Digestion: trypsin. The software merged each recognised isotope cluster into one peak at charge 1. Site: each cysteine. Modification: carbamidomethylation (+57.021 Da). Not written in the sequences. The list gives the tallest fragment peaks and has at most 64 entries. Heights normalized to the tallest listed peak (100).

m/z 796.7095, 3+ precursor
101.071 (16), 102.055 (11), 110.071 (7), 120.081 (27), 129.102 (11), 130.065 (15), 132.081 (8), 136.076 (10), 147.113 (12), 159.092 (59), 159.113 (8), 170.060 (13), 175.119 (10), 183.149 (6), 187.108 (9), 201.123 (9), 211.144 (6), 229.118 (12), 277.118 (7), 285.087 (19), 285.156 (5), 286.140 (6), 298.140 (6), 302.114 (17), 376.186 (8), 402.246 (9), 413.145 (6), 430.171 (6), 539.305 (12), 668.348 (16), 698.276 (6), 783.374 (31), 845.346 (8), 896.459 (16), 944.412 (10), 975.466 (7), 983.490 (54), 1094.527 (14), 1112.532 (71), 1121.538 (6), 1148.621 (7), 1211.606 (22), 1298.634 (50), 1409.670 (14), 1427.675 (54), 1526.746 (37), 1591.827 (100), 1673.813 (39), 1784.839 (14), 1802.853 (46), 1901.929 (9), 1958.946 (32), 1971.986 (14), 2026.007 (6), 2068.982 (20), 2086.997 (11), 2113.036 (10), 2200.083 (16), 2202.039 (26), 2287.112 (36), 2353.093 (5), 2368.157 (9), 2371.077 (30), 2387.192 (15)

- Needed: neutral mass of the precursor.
  The m/z less the proton mass (1.00728), all multiplied by 3, is 2387.107 Da.

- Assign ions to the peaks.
  175.119 [y1+ +R], 402.246 [y3+ +NL], 539.305 [y4+ +H], 668.348 [y5+ +E], 783.374 [y6+ +D], 896.459 [y7+ +L], 983.490 [y8+ +S], 1112.532 [y9+ +E], 1211.606 [y10+ +V], 1298.634 [y11+ +S], 1427.675 [y12+ +E], 1526.746 [y13+ +V], 1673.813 [y14+ +F], 1802.853 [y15+ +E], 1901.929 [y16+ +V], 1958.946 [y17+ +G], 2086.997 [y18+ +Q], 2202.039 [y19+ +D], 302.114 [b2+ +WD], 430.171 [b3+ +Q], 1094.527 [y9-H2O+], 1409.670 [y12-H2O+], 1784.839 [y15-H2O+], 2068.982 [y18-H2O+], 413.145 [b3-NH3+], 698.276 [b6-NH3+], 845.346 [b7-NH3+], 944.412 [b8-NH3+], 159.113 [internal-SV-CO], 187.108 [internal-SV], 201.123 [internal-SL], 229.118 [internal-VE], 277.118 [internal-EF], 285.156 [internal-QGV], 286.140 [internal-GVE], 376.186 [internal-VEF], 101.071 [Q immonium], 102.055 [E immonium], 110.071 [H immonium], 120.081 [F immonium], 159.092 [W immonium]

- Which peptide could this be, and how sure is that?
  WDQGVEFVESVESLDEHNLR
Confidence: secure, 99%